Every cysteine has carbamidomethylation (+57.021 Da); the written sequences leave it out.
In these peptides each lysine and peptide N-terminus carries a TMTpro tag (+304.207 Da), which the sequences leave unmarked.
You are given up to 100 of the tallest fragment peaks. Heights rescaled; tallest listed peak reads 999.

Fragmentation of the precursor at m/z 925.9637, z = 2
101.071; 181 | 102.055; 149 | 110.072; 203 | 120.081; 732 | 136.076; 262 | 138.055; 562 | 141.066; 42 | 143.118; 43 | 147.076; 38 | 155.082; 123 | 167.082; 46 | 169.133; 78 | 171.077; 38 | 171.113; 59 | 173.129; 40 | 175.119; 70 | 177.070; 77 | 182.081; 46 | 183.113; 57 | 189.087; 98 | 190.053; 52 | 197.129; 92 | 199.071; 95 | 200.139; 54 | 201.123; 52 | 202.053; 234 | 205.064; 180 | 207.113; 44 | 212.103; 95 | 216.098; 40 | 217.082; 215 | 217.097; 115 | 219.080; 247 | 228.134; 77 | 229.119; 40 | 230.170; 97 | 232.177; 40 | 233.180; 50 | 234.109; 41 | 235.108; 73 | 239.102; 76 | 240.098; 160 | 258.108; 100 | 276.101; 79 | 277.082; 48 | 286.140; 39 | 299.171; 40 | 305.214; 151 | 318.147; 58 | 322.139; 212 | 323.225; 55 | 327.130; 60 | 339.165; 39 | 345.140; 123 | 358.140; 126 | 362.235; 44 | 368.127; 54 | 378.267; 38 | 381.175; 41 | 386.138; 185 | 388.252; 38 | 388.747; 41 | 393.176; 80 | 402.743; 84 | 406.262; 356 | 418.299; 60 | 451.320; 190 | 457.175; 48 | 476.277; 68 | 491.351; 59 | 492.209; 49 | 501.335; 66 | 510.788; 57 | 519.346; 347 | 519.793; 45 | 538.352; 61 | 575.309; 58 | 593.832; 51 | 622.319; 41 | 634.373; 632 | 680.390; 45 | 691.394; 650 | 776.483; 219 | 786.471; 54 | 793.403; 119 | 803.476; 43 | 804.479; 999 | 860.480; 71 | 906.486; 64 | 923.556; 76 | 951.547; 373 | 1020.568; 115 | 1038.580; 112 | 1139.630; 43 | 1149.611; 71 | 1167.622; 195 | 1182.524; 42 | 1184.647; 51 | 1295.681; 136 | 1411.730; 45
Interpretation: TLDGIFSEQVAM[+15.9949]GY 99%
Molecular formula: C76[13C]7H128N16[15N]2O27S
Precursor error: +1.9 ppm
Cleavages seen: 13 of 13
Organism: Homo sapiens
Observed mass: 1849.913 Da
Order not shown by the fragments: none
Labelled peaks: 101.071 is immonium Q, 102.055 is immonium E, 120.081 is immonium F, 136.076 is immonium Y, 143.118 is internal-GI-CO, 171.113 is internal-GI, 177.070 is internal-M[+15.9949]G-CO, 182.081 is y1, 189.087 is internal-SE-CO, 199.071 is internal-SE-H2O, 200.139 is internal-QV-CO, 201.123 is internal-LD-CO, 205.064 is internal-M[+15.9949]G, 207.113 is internal-FS-CO, 217.082 is internal-SE, 217.097 is internal-FS-H2O, 219.080 is internal-AM[+15.9949], 228.134 is internal-QV, 229.119 is internal-LD, 235.108 is internal-FS, 239.102 is y2, 240.098 is internal-EQ-H2O, 258.108 is internal-EQ, 276.101 is internal-AM[+15.9949]G, 286.140 is internal-LDG, 299.171 is internal-QVA, 305.214 is intact tag, 318.147 is internal-VAM[+15.9949], 322.139 is y3-CH4SO, 327.130 is internal-SEQ-H2O, 345.140 is internal-SEQ, 368.127 is y3-H2O, 378.267 is a1, 386.138 is y3, 393.176 is y4-CH4SO, 406.262 is b1, 457.175 is y4, 491.351 is a2, 492.209 is internal-FSEQ, 501.335 is b2-H2O, 519.346 is b2, 634.373 is b3, 691.394 is b4, 776.483 is a5, 786.471 is b5-H2O, 804.479 is b5, 923.556 is a6, 951.547 is b6, 1020.568 is b7-H2O, 1038.580 is b7, 1139.630 is a8, 1149.611 is b8-H2O, 1167.622 is b8, 1295.681 is b9

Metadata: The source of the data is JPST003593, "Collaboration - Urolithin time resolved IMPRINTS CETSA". The biological material was derived from Homo sapiens. Time-resolved IMPRINTS-CETSA was used to profile changes in protein thermal stability and abundance in HEK293 cells treated with urolithin. Cells from three biological replicates treated with DMSO or urolithin for 30 min, 2 h, 6 h and 12 h were heated and multiplexed with TMT16 labels, and each multiplex was fractionated before LC-MS. The sample: strain: HEK293; material: cells; fraction: 8. Proteins were digested with trypsin. These are HCD spectra acquired on Q Exactive.